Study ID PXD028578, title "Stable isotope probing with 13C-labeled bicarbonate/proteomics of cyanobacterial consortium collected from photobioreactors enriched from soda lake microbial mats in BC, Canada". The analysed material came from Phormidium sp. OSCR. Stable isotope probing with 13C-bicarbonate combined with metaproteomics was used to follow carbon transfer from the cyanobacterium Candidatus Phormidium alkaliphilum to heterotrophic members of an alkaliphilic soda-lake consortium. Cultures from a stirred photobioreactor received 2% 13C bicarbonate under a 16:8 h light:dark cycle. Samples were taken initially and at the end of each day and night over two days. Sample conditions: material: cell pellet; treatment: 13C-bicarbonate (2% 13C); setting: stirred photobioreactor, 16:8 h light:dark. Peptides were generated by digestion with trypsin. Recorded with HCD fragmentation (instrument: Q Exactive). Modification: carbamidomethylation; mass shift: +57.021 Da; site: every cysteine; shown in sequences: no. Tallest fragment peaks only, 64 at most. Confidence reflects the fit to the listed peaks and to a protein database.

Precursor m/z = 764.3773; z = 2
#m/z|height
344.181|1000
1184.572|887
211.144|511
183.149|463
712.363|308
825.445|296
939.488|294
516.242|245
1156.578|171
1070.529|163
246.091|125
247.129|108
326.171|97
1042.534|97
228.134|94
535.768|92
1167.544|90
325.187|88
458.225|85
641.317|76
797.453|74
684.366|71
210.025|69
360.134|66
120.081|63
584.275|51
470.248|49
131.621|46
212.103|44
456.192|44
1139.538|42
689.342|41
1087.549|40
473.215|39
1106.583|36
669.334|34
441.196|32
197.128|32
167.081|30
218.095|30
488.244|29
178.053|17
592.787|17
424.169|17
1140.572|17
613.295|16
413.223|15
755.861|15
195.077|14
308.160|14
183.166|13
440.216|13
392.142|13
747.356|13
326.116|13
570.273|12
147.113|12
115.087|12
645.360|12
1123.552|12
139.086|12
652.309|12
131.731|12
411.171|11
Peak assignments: 247.129 y2, 344.181 y3, 458.225 y4, 516.242 b4, 613.295 b5, 712.363 b6, 825.445 b7, 413.223 b7++, 939.488 b8, 470.248 b8++, 1070.529 b9, 535.768 b9++, 1184.572 b10, 592.787 b10++, 641.317 b11++, 326.171 y3-H2O, 440.216 y4-H2O, 441.196 y4-NH3, 1123.552 y10-H2O, 1167.544 b10-NH3, 584.275 b10-NH3++, 689.342 b12-NH3++, 488.244 a4, 684.366 a6, 797.453 a7, 1042.534 a9, 1156.578 a10, 755.861 precursor-NH3++, 183.149 int(PL-CO), 197.128 int(PV), 211.144 int(PL), 212.103 int(NP), 218.095 int(NM-CO), 228.134 int(LN), 246.091 int(NM), 325.187 int(NPL), 360.134 int(NMN), 473.215 int(LNMN), 669.334 int(PVLNMN)
Best hit: RETEPVLNMNPLD - 99%
PTMs: none
Chemical formula: C64H106N18O23S
Precursor error: +0.1 ppm
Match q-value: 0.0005
Precursor neutral mass: 1526.740 Da
Peptide ends: one end was not made by the enzyme
Order not shown by the fragments: R1-E4, L12-D13